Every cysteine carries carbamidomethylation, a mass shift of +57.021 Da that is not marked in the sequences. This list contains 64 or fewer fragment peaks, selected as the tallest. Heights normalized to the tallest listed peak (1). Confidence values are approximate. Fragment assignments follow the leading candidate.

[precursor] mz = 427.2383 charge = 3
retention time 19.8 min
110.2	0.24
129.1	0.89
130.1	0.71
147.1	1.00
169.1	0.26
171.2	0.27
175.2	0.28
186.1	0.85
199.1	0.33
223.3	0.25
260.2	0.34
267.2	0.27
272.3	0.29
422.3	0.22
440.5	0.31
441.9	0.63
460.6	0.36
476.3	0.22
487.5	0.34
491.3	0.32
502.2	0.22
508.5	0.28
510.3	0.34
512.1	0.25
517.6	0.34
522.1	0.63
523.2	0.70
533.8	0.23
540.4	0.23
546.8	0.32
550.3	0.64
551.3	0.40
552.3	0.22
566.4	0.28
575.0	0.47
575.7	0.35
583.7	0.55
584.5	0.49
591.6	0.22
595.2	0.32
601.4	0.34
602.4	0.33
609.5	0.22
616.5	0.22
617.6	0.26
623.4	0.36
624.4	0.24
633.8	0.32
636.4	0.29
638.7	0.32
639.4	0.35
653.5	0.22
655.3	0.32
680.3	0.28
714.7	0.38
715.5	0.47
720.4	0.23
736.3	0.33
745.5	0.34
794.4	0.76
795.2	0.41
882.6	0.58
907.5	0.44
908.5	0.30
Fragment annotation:
110.2,imm(H)
147.1,y1
171.2,b2
260.2,y2
441.9,y7^2
487.5,y4
491.3,y8^2
616.5,y5
745.5,y6
882.6,y7
907.5,b8
908.5,b8 iso1
Candidates:
1. IGQVHEENILK (0.99)
Formula: C56H94N16O18
Monoisotopic mass: 1278.6932 Da
Bond coverage: 9 of 10
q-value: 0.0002
From protein: 6,7-dimethyl-8-ribityllumazine synthase (ribH, Q9ZNM0)
Position in protein: 41-51
Neutral mass: 1278.693 Da
Residues the ladder does not order: I1-G2

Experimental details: Species sampled: Buchnera aphidicola str. APS (Acyrthosiphon pisum). Tests a procedure to isolate flagellum basal body complexes from the membrane of the aphid endosymbiont Buchnera aphidicola. Samples were taken at five successive purification steps (lysate, pH 10, first spin, third spin, final pellet) and analysed by proteomics to follow the enrichment of flagellum-related proteins. Recorded for this sample: strain: APS (symbiont of Acyrthosiphon pisum); material: Buchnera cells isolated from pea aphids; host: Acyrthosiphon pisum line LSR1, 4th instar. The peptides come from proteins digested with trypsin. Acquisition instrument: Orbitrap Fusion. Fragments were measured at unit resolution, so match them within 0.5 m/z.